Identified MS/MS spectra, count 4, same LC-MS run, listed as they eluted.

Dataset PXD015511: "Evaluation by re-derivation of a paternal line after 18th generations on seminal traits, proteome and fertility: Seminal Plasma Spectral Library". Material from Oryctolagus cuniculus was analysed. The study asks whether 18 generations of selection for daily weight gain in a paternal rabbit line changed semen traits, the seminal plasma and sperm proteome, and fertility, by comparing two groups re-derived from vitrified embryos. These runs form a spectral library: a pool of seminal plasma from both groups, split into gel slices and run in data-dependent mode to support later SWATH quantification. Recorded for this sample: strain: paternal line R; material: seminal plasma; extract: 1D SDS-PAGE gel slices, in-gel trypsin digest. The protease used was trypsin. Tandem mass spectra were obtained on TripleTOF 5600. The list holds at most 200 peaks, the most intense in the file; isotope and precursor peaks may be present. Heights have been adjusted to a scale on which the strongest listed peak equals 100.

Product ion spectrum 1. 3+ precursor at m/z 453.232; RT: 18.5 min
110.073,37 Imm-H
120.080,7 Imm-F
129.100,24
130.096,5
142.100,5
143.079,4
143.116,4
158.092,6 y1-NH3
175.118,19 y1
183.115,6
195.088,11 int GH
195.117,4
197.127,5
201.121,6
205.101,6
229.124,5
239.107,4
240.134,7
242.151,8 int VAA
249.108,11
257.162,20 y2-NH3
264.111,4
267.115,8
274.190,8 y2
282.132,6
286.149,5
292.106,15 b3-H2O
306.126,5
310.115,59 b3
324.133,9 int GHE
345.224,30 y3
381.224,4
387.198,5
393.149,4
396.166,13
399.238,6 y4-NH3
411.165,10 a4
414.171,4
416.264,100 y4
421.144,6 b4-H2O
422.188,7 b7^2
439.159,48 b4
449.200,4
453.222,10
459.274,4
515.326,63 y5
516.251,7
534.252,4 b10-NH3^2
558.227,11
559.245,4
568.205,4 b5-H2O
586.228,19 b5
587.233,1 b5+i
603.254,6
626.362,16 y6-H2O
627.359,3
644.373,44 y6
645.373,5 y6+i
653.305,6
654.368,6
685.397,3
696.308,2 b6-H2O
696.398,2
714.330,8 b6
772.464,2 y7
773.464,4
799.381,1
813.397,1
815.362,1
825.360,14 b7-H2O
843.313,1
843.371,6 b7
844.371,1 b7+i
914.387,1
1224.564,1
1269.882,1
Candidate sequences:
#1 DGHEFKEVAAVR (99%)
PTMs: none | Measured neutral mass: 1356.674 Da

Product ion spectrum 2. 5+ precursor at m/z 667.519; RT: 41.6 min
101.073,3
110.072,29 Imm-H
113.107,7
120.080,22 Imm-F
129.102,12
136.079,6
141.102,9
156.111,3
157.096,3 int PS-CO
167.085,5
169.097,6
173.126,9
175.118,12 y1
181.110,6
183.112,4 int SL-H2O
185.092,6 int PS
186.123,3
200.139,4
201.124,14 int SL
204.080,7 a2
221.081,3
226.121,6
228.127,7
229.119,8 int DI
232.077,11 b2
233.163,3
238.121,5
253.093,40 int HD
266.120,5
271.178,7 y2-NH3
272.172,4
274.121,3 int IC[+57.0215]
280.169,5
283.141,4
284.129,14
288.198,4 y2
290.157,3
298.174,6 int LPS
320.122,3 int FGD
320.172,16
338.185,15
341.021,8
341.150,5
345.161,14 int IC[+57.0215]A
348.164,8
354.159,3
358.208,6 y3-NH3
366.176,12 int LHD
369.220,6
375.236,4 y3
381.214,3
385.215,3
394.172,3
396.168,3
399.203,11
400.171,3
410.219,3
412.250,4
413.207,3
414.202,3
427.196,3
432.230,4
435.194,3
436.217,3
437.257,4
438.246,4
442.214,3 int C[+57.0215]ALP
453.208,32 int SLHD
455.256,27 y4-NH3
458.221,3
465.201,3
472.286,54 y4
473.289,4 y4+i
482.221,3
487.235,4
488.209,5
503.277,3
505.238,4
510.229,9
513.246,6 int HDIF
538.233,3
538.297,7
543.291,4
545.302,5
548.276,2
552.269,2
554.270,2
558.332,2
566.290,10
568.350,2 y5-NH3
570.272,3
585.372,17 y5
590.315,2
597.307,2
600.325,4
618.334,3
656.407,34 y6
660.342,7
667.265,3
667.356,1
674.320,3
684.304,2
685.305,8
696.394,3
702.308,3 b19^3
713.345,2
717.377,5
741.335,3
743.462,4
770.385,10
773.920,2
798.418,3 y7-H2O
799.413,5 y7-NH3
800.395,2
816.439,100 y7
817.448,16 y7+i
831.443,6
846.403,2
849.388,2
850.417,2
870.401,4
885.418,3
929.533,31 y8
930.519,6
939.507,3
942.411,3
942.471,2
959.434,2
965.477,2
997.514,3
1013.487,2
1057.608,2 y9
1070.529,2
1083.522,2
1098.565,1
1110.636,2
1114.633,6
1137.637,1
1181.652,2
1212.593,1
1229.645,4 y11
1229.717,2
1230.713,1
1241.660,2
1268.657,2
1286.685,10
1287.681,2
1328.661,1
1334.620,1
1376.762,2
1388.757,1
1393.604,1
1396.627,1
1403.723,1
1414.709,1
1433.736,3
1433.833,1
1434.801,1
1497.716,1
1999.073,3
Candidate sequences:
#1 AC[+57.0215]VADESAANC[+57.0215]DKSLHDIFGDKIC[+57.0215]ALPSLR (90%)
PTMs: carbamidomethylation on C2, carbamidomethylation on C11 and carbamidomethylation on C24 | Measured neutral mass: 3332.559 Da

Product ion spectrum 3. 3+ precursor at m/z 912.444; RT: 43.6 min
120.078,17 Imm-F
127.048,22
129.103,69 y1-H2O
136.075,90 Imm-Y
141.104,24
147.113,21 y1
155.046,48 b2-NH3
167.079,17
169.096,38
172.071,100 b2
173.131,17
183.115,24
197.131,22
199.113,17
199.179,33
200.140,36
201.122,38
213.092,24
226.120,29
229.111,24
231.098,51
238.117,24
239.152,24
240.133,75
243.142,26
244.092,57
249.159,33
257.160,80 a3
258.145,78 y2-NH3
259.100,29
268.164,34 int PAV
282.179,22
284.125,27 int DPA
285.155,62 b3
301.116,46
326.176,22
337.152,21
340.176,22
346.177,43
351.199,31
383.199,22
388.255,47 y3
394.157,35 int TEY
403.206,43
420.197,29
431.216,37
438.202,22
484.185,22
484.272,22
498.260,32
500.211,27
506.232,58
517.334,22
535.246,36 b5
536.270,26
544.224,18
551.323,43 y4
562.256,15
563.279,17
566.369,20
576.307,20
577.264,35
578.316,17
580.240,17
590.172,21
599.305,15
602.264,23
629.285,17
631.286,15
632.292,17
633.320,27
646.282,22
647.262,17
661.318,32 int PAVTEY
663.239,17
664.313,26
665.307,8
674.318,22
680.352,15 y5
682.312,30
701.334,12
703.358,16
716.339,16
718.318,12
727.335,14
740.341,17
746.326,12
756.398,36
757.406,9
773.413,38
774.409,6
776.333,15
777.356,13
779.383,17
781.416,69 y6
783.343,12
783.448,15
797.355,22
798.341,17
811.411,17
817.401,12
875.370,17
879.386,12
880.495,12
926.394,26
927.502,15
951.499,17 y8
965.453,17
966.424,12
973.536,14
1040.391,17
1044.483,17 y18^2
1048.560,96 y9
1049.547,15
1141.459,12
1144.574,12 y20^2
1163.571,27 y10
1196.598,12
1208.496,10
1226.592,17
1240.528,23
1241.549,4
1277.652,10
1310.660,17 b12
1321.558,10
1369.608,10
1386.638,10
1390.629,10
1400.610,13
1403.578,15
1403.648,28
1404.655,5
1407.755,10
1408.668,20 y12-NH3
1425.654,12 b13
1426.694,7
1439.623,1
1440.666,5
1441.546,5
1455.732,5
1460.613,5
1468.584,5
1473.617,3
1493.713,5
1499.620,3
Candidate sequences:
#1 GNIYSLNEGYAKDFDPAVTEYIQK (90%)
PTMs: none | Measured neutral mass: 2734.310 Da

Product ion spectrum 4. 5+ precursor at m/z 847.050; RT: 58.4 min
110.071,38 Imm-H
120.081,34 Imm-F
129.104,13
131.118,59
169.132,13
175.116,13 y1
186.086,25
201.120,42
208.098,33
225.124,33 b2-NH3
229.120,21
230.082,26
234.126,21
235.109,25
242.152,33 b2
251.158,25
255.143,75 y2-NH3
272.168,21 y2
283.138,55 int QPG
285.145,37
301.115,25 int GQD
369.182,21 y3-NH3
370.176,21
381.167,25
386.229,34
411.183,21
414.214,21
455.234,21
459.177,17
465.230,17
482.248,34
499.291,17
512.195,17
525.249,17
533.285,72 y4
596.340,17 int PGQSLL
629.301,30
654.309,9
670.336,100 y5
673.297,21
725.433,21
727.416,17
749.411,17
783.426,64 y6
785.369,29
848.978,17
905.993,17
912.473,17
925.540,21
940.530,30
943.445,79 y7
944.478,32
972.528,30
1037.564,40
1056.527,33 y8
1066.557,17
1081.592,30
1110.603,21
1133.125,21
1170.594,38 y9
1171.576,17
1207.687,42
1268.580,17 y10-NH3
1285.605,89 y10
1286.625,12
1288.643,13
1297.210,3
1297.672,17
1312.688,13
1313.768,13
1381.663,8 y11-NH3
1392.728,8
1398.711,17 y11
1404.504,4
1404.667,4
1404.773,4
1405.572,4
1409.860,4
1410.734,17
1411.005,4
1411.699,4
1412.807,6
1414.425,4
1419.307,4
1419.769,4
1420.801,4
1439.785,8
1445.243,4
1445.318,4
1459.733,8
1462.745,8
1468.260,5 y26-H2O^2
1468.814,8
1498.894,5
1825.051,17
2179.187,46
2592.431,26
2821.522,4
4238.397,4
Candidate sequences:
#1 LQPGQSLLVRGEVAPSASRFIVNLGQDIDNLC[+57.0215]LHFNPR (90%)
PTMs: carbamidomethylation on C32 | Measured neutral mass: 4230.214 Da